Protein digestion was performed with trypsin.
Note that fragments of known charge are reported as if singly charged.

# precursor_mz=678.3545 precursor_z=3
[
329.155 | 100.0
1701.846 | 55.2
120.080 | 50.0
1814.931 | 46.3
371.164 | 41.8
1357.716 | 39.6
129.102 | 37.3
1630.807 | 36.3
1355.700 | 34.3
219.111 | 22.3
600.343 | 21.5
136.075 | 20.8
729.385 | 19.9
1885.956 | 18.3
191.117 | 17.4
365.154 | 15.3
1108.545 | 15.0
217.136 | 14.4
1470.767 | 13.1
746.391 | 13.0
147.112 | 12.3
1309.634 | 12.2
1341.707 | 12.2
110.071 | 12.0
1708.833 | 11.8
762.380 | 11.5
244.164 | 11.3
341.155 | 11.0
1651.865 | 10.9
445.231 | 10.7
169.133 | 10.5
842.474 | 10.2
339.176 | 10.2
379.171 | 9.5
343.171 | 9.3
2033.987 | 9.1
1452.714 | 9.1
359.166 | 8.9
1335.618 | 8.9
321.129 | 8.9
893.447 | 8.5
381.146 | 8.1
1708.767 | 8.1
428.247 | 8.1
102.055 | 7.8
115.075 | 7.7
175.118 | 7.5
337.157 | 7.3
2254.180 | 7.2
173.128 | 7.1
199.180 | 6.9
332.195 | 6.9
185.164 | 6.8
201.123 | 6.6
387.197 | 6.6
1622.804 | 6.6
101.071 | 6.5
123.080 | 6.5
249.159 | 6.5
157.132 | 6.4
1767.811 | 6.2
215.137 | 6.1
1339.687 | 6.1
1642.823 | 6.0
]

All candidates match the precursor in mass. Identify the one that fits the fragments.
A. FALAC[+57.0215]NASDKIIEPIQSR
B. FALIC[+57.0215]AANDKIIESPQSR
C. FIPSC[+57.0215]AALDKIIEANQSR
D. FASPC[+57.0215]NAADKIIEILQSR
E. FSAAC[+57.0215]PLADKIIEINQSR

Answer: A

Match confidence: 99%
Labelled peaks:
101.07 imm Q
102.06 imm E
120.08 imm F
175.12 y1
191.12 a2
219.11 b2
332.20 b3
600.34 y5
729.39 y6
842.47 y7
1470.77 y13
1630.81 y14
1701.85 y15
1814.93 y16
1885.96 y17